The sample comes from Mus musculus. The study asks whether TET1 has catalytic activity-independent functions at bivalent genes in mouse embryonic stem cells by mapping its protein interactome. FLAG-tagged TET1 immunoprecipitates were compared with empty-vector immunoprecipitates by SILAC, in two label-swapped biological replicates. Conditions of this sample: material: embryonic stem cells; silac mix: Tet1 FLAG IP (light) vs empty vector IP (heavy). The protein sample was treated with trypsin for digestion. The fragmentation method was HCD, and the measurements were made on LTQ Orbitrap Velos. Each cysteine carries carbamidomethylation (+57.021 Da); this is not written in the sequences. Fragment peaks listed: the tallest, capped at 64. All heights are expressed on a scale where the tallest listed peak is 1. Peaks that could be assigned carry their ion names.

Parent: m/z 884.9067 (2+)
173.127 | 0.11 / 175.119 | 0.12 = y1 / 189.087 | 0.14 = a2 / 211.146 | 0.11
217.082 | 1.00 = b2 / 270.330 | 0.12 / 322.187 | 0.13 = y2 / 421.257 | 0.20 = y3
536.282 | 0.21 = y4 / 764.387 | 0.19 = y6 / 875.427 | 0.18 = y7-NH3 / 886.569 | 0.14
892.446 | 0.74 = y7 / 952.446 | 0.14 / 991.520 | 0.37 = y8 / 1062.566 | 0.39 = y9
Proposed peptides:
1) SEVDEM[+15.9949]AVQLDDVFR: confident, 99%
PTMs: oxidation on M6
Calculated mass: 1767.7985 Da
Precursor mass error: +0.2 ppm
Explained intensity: 85%
Backbone bonds with an ion: 9 of 14
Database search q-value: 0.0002
Residues the ladder does not order: S1-E2, V3-M6, L10-D11